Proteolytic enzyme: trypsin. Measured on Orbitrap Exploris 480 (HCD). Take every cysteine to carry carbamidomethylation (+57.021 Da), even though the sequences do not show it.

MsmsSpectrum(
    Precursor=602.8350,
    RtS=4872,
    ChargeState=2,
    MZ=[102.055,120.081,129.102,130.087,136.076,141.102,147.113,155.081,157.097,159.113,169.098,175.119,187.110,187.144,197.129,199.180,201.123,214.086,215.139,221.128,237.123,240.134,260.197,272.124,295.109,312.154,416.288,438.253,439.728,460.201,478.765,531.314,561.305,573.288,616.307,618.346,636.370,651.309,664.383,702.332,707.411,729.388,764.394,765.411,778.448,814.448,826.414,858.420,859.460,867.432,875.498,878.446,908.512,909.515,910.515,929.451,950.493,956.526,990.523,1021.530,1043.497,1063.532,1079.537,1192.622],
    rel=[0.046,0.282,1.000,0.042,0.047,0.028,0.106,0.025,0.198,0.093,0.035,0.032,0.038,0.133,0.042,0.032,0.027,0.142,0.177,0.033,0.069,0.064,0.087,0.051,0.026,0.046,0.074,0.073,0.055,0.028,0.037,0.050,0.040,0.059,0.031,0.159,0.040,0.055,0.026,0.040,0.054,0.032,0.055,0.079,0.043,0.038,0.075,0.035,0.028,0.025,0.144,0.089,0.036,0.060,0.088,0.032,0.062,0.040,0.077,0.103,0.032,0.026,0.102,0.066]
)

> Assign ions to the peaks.
y_1 +K 147.113, y_2 +L 260.197, y_6 636.370, y_7 +A 707.411, y_8 +A 778.448, y_9 +P 875.498, y_9^2 438.253, y_10 +D 990.523, b_2 +LT 215.139, y_1-18 129.102, y_1-17 130.087, b_2-18 197.129, b_3-18 312.154, b_9-18 764.394, a_2 187.144, internal PAA 240.134, immonium Y 136.076

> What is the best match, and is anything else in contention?
LTDPAAAAAYLK (prob. 0.99)

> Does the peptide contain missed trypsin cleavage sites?
It has none.